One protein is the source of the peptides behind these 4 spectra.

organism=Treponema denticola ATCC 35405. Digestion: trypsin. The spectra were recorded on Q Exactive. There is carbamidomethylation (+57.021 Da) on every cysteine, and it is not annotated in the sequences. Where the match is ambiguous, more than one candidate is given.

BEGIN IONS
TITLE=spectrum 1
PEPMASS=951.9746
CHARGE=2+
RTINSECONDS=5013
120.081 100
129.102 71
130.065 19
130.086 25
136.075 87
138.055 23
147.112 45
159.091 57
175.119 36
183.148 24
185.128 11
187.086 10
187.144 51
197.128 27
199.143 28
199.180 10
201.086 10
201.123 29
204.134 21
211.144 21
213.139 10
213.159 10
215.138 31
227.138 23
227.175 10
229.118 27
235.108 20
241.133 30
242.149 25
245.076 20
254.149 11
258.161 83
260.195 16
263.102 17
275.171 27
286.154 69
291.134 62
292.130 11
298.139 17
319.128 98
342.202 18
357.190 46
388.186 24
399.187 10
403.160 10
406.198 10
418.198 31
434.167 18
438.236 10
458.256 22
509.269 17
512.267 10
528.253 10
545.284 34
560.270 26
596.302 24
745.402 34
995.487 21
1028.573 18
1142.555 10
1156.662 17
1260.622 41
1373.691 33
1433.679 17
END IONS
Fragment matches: y1 +K (147.11), y2 +G (204.13), y3 +A (275.17), y4 +Y (438.24), y5 +A (509.27), y6 +S (596.30), y10 (995.49), y11 +F (1142.56), y14 +GAY (1433.68), b2 +WV (286.15), b3 +A (357.19), y1-H2O (129.10), y1-NH3 (130.09), a2 (258.16), int. ALG (242.15), int. GAY (292.13), int. FGND (434.17), imm. F (120.08), imm. Y (136.08), imm. W (159.09)
Suggested sequence: WVALGAYFGNDLSAYAGK 99%

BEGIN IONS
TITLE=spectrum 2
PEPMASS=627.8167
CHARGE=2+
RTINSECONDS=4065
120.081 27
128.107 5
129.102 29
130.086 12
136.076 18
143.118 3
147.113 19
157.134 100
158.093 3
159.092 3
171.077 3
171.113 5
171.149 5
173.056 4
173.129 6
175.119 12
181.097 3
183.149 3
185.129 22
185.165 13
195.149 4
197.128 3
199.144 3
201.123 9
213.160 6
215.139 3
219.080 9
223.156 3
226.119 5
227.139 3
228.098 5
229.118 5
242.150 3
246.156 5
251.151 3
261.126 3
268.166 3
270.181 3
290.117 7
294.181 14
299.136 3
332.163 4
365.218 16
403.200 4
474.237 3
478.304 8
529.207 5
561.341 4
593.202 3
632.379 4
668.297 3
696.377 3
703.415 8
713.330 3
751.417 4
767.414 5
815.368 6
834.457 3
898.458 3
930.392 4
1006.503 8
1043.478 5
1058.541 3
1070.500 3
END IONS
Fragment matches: y1 +K (147.11), y2 +F (294.18), y3 +A (365.22), y4 +I (478.30), y6 +AM(+15.99) (696.38), y7 +A (767.41), y8 +M (898.46), y10 +GD (1070.50), b2 +AI (185.13), b3 +G (242.15), y1-H2O (129.10), y1-NH3 (130.09), y5-CH4SO (561.34), y6-CH4SO (632.38), y7-CH4SO (703.42), y8-CH4SO (834.46), y10-CH4SO (1006.50), b8-CH4SO (713.33), a2 (157.13), int. IG-CO (143.12), int. IG (171.11), int. GD (173.06), int. AM(+15.99) (219.08), int. M(+15.99)I (261.13), int. AAM(+15.99) (290.12), int. AM(+15.99)I (332.16), int. AAM(+15.99)I (403.20), imm. F (120.08)
Suggested sequence: AIGDMAAM(+15.99)IAFK 95%; alternatively AIGDM(+15.99)AAMIAFK 5%
The doubt is over which residue is modified.

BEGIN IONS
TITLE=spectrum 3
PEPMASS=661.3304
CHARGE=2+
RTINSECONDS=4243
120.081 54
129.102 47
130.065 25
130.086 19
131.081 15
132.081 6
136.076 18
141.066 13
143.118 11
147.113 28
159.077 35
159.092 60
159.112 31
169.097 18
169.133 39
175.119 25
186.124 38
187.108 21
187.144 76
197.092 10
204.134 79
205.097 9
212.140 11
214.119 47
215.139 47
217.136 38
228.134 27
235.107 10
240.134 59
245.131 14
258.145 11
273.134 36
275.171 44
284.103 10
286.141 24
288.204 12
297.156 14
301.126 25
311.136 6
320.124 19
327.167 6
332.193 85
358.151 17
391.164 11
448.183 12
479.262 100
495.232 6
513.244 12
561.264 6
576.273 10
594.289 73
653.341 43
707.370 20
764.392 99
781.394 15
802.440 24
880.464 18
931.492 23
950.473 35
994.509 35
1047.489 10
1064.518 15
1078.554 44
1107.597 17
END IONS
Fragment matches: y1 +K (147.11), y2 +G (204.13), y3 +A (275.17), y4 +G (332.19), y5 +F (479.26), y6 +D (594.29), y7 +I (707.37), y8 +G (764.39), y9 +W (950.47), y10 +N (1064.52), b2 +AS (159.08), b3 +V (258.15), b10 (1047.49), y1-H2O (129.10), y1-NH3 (130.09), y2-H2O (186.12), y2-NH3 (187.11), y6-H2O (576.27), b2-H2O (141.07), b3-H2O (240.13), a2 (131.08), int. FG (205.10), int. VN (214.12), int. GID (286.14), int. DFG (320.12), int. NWG (358.15), int. DFGA (391.16), imm. F (120.08), imm. W (159.09)
Suggested sequence: ASVNWGIDFGAGK 99%

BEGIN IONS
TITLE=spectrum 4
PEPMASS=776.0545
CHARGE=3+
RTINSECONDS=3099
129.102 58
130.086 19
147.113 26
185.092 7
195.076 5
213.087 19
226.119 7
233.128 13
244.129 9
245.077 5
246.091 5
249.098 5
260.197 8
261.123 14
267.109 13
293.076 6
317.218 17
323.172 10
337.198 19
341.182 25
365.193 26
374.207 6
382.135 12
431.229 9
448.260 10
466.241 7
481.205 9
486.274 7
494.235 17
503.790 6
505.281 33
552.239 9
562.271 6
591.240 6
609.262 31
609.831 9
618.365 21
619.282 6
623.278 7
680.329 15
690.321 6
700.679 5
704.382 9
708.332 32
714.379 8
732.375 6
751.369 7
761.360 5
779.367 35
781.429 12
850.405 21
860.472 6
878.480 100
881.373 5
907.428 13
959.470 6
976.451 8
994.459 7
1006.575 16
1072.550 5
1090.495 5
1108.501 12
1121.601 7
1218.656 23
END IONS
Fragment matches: y1 +K (147.11), y2 +L (260.20), y3 +G (317.22), y4 +M (448.26), y5 +G (505.28), y6 +L (618.37), y7 +Y (781.43), y8 +P (878.48), y9 +K (1006.58), y9++ (503.79), y10 +D (1121.60), y11 +P (1218.66), y11++ (609.83), b4 (365.19), b5 +E (494.24), b6 +D (609.26), b7 +V (708.33), b8 +A (779.37), b9 +A (850.41), b10 +G (907.43), b11 +S (994.46), b12 +N (1108.50), y1-H2O (129.10), y1-NH3 (130.09), y4-NH3 (431.23), b7-H2O (690.32), b8-H2O (761.36), b11-H2O (976.45), b12-H2O (1090.50), a4 (337.20), a5 (466.24), a8 (751.37), int. PD-CO (185.09), int. PD (213.09), int. PY-CO (233.13), int. DK (244.13), int. ED (245.08), int. GMG (246.09), int. HE-H2O (249.10), int. PY (261.12), int. HE (267.11), int. PDK (341.18), int. PYL (374.21), int. HED (382.14), int. VHED (481.21), int. PYLGM (562.27), int. PDKPYL (714.38)
Suggested sequence: AGVHEDVAAGSNPDKPYLGMGLK 99%

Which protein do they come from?
Major outer sheath protein (TDE_0405, F7IWF6).

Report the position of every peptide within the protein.
ASVNWGIDFGAGK (30-42), AGVHEDVAAGSNPDKPYLGMGLK (309-331), WVALGAYFGNDLSAYAGK (370-387), AIGDMAAMIAFK (393-404).

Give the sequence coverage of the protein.
66 of the 543 residues, or 12%.